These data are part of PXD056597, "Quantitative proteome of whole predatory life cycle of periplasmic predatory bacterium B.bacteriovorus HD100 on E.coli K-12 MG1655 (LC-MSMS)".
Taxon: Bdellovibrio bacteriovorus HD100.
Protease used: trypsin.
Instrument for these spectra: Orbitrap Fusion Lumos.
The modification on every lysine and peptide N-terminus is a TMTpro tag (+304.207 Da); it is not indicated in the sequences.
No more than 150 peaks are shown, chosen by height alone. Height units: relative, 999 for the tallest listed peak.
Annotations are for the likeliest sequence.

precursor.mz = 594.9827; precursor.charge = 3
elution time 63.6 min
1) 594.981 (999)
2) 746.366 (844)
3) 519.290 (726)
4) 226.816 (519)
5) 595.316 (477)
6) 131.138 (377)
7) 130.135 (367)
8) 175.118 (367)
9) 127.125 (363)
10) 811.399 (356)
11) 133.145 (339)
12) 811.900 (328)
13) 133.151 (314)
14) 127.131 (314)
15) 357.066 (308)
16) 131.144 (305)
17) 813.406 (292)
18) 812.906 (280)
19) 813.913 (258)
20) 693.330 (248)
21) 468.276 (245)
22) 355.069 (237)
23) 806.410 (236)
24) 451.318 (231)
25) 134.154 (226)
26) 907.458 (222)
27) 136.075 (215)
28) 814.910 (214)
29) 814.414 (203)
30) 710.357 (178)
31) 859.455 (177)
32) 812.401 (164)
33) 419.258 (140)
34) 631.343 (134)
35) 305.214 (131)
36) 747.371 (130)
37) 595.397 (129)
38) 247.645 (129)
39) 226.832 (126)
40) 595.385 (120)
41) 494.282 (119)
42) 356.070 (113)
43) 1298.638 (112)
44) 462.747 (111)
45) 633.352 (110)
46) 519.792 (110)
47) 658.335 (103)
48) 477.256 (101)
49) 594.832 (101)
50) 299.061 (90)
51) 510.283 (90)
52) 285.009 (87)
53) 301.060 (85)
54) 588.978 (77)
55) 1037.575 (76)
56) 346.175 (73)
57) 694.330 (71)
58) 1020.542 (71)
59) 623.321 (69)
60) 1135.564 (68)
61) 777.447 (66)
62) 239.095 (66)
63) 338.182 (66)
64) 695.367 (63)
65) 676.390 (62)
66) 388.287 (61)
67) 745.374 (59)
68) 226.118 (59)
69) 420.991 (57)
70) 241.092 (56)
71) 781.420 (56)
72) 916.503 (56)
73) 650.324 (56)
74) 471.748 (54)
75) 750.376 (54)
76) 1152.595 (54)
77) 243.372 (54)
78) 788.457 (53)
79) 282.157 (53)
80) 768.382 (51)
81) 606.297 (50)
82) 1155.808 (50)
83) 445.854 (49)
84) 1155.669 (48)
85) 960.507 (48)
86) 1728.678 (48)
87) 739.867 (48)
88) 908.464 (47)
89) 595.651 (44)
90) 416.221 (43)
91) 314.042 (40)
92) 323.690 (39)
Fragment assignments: 175.12 y1 +R, 494.28 y3 +YR, 247.65 y3^2+, 623.32 y4 +E, 710.36 y5 +S, 462.75 y7^2+ +TL, 1037.58 y8 +L, 519.29 y8^2+, 1152.60 y9 +D, 658.34 y10^2+ +Y, 468.28 b1 +Y, 631.34 b2 +Y, 746.37 b3 +D, 859.46 b4 +L, 960.51 b5 +T, 477.26 y3-17, 606.30 y4-17, 693.33 y5-17, 806.41 y6-17, 907.46 y7-17, 1020.54 y8-17, 510.28 y8-18^2+, 1135.56 y9-17, 1298.64 y10-17, 588.98 prec-18^3+, 594.98 prec^3+, 136.08 Y immonium, 305.21 intact tag, 127.13 reporter, 127.13 reporter, 130.14 reporter, 131.14 reporter, 131.14 reporter, 133.15 reporter, 133.15 reporter, 134.15 reporter, 519.79 y8^2+ isotope, 595.32 prec^3+ isotope, 595.65 prec^3+ 2nd isotope, 694.33 y5-17 isotope, 747.37 b3 isotope, 908.46 y7-17 isotope
Interpretation: YYDLTLSEYRR [confident]
Modified residues: only the fixed ones; Share of listed intensity explained: 61%; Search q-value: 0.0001; Precursor neutral mass: 1781.926 Da; Order taken from the database: Y9-R10